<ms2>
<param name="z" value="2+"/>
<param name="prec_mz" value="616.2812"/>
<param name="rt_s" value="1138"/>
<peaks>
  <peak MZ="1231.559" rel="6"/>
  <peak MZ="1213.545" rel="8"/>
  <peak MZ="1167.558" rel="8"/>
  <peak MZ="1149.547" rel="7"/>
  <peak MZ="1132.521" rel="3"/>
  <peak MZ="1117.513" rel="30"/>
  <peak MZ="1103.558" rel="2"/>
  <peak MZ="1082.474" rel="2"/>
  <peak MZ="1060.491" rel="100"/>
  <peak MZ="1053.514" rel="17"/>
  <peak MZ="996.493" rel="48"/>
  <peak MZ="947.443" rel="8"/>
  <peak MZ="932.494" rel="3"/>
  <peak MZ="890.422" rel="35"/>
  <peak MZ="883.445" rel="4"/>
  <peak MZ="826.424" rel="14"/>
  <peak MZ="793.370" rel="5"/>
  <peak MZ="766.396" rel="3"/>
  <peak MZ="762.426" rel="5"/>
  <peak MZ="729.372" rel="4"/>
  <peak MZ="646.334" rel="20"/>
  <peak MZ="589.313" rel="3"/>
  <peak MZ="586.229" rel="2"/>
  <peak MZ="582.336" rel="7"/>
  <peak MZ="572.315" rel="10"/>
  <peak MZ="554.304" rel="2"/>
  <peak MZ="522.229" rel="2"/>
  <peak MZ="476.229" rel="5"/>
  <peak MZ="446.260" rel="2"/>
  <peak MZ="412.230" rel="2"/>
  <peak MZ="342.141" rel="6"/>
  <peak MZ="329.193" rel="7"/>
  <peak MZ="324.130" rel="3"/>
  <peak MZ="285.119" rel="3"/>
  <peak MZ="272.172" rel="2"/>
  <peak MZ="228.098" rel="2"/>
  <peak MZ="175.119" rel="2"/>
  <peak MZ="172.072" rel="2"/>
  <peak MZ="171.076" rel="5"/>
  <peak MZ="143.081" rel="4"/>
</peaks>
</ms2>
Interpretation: GGGP(ox)GPM(ox)GLM(ox)GPR (leaning, 70%)
Fragment matches: y1 = 175.12; y2 = 272.17; y3 = 329.19; y4 = 476.23; y5 = 589.31; y6 = 646.33; y7 = 793.37; y8 = 890.42; y9 = 947.44; y10 = 1060.49; y11 = 1117.51; b3 = 172.07; b4 = 285.12; b5 = 342.14; b7 = 586.23; y4-CH4SO = 412.23; y6-CH4SO = 582.34; y7-CH4SO = 729.37; y8-CH4SO = 826.42; y9-CH4SO = 883.45; y10-CH4SO = 996.49; y11-CH4SO = 1053.51; b5-H2O = 324.13; b7-CH4SO = 522.23; p = 1231.56; GP(ox)-CO internal = 143.08; GP(ox) internal = 171.08; GGP(ox) internal = 228.10

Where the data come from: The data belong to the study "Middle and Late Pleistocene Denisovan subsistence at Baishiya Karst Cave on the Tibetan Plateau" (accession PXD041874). Sample details: material: bone; setting: modern reference specimen. Peptides were generated by digestion with trypsin. Data were collected on Orbitrap Exploris 480.